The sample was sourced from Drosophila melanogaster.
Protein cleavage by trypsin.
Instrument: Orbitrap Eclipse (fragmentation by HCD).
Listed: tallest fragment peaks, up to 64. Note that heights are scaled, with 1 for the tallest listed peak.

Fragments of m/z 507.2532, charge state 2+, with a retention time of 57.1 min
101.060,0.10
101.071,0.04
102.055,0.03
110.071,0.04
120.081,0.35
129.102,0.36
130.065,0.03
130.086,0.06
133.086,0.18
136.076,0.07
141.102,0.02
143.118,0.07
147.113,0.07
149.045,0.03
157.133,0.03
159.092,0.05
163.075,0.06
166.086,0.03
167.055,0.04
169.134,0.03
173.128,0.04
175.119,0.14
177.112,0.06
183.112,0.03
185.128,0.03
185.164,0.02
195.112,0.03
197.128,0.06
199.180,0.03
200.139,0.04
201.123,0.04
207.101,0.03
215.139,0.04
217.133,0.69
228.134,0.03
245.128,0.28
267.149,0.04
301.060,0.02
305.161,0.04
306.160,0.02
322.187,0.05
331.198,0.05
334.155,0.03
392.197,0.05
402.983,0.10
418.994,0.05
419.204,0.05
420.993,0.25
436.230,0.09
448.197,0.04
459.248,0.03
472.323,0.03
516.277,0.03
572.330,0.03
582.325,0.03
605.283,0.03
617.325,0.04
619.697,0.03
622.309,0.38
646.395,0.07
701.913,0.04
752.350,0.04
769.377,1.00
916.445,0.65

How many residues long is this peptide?
Residues: 7.

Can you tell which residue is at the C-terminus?
R (arginine).

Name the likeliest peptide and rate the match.
PFFWNFR
Estimated probability: 99%

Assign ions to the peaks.
120.081 is immonium F, 159.092 is immonium W, 175.119 is y1, 217.133 is a2, 245.128 is b2, 305.161 is y2-NH3, 306.160 is internal FW-CO, 322.187 is y2, 334.155 is internal FW, 392.197 is b3, 419.204 is y3-NH3, 436.230 is y3, 448.197 is internal FWN, 605.283 is y4-NH3, 622.309 is y4, 752.350 is y5-NH3, 769.377 is y5, 916.445 is y6

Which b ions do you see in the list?
b2 and b3.

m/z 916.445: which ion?
That's y6 at m/z 916.445, in other words the last 6 residues (FFWNFR), charge 1+.

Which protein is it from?
LD41958p (Wdfy2, Q9VKW1), residues 301 to 307.

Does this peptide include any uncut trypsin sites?
It has none.